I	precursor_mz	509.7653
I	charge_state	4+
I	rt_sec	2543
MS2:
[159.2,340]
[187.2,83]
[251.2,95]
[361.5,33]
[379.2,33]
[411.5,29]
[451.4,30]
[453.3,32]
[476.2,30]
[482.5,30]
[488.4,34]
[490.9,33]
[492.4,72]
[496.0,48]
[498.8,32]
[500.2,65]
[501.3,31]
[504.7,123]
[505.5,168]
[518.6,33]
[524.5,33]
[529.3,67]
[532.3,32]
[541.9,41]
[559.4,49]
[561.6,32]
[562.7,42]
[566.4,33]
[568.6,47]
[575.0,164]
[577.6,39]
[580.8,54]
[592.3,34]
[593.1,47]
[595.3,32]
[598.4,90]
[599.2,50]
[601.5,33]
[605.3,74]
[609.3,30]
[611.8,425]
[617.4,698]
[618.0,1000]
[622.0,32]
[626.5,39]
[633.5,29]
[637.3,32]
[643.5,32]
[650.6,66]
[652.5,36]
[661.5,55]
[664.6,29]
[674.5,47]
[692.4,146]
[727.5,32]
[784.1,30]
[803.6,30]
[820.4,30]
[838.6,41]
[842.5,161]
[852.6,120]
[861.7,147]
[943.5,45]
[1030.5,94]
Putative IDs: {"SVGAVERLTDTSKYTGSHK": 0.99}
Chemical formula: C86H142N26O31 | Calculated mass: 2035.0334 Da | Intensity explained: 43% | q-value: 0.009 | Protein's organism: Pogona vitticeps | Observed mass: 2035.032 Da | Stretches of unproven order: S1-V2, V5-D10, T11-S12, T15-K19
Ions assigned: a2 = 159.2 | b2 = 187.2 | y9++ = 504.7 | y5 = 529.3 | y15+++ = 575.0 | y16+++ = 598.4 | y17-H2O+++ or y17-NH3+++ = 611.8 | y17+++ = 617.4 | y6-H2O = 674.5 | y6 = 692.4 | y7 = 820.4 | y15-H2O++ = 852.6 | y15++ = 861.7

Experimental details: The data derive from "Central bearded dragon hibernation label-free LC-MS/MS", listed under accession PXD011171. Origin (species): Pogona vitticeps. Cleavage enzyme: trypsin. Instrument: Orbitrap Fusion Lumos. Low-resolution MS/MS; allow 0.5 m/z on fragment masses.